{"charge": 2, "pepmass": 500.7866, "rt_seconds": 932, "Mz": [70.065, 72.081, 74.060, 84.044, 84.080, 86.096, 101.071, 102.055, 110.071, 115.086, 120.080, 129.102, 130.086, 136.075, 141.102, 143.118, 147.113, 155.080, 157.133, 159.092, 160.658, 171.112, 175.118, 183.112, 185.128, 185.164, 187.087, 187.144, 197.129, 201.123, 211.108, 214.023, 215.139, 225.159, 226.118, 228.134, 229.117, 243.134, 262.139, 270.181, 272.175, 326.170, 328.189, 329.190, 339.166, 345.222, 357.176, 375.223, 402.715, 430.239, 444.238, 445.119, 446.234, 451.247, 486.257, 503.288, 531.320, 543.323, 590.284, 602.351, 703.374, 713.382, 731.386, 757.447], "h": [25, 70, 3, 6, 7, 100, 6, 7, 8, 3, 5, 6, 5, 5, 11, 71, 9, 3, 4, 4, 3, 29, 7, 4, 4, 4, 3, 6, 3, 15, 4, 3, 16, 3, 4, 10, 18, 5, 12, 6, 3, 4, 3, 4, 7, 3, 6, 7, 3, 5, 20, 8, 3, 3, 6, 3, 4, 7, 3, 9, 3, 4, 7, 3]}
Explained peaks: 147.11 = y1; 262.14 = y2; 375.22 = y3; 602.35 = y5; 731.39 = y6; 171.11 = b2; 270.18 = b3; 129.10 = y1-H2O; 130.09 = y1-NH3; 486.26 = y4-NH3; 713.38 = y6-H2O; 143.12 = a2; 201.12 = int VE-CO; 211.11 = int VE-H2O; 228.13 = int VQ; 229.12 = int VE; 328.19 = int VEV; 339.17 = int EVQ-H2O; 357.18 = int EVQ; 72.08 = immonium V; 84.04 = immonium E-H2O; 84.08 = immonium K-NH3; 86.10 = immonium L/I; 101.07 = immonium Q; 102.06 = immonium E
Peptide call: GLVEVQLDK (confidence 99%)
Mods: none
Molecular formula: C44H77N11O15
Calculated mass: 999.5601 Da
Mass error: -1.4 ppm
Intensity explained: 67%
Cleavages seen: 6 of 8
Observed mass: 999.559 Da

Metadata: The proteins underwent trypsin digestion. The instrument was Q Exactive, and the fragmentation method was HCD.